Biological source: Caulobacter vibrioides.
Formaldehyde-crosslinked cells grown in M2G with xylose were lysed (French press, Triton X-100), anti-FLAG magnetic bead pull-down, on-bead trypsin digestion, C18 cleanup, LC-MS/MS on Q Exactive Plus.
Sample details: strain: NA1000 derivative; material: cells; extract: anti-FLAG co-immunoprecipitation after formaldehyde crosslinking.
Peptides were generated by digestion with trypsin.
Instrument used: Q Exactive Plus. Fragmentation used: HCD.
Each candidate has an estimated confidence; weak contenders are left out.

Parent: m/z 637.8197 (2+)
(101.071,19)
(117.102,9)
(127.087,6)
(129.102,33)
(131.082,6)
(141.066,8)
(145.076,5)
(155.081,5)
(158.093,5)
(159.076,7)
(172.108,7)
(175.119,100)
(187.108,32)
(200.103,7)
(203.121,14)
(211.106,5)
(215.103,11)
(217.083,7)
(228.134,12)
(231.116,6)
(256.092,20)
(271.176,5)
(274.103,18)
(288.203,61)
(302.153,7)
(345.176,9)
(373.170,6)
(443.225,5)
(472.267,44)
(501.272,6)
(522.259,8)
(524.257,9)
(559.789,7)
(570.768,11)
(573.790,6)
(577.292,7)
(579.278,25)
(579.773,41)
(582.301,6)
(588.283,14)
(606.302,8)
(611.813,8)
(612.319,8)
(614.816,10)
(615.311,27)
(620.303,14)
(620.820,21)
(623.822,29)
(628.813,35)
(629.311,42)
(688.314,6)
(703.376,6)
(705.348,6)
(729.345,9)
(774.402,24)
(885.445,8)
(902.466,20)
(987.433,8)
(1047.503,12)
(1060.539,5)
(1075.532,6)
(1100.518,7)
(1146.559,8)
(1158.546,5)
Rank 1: VGADHM[Oxidation]GRFIR
Confidence: 0.80
Precursor neutral mass: 1273.625 Da
Fragment annotation: 175.119 [y1]; 288.203 [y2]; 1047.503 [y8]; 524.257 [y8^2]; 559.789 [y9^2]; 588.283 [y10^2]; 228.134 [b3]; 987.433 [b9]; 1100.518 [b10]; 158.093 [y1-17]; 271.176 [y2-17]; 1158.546 [y10-17]; 579.278 [y10-18^2]; 579.773 [y10-17^2]; 129.102 [a2]; 628.813 [prec-18^2]; 629.311 [prec-17^2]